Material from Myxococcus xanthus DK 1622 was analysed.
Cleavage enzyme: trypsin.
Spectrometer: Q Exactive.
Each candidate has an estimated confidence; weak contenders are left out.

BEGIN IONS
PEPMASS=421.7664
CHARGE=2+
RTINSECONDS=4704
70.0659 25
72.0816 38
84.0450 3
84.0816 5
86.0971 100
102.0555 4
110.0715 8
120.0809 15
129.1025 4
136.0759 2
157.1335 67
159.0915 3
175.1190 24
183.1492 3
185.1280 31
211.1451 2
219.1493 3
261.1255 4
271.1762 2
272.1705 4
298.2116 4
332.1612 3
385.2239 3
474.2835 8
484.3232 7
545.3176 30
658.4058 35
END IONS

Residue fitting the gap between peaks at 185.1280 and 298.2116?
The spacing of 113.0836 matches leucine or isoleucine (L/I), whose residue mass is 113.0841.

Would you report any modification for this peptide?
No reportable modification.

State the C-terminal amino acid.
Arginine, symbol R.

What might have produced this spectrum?
ALLAWLR (probable)

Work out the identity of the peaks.
86.0971 [imm. L/I], 157.1335 [a2], 159.0915 [imm. W], 175.1190 [y1], 185.1280 [b2], 271.1762 [y2-17], 298.2116 [b3], 474.2835 [y3], 545.3176 [y4], 658.4058 [y5]

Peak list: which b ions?
b2 and b3.

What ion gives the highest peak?
The signal at m/z 86.0971 corresponds to imm. L/I, namely the immonium ion of leucine or isoleucine.

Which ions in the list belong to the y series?
y1, y3, y4 and y5.

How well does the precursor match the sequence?
A theoretical m/z of 421.7660 puts the error at +1.0 ppm.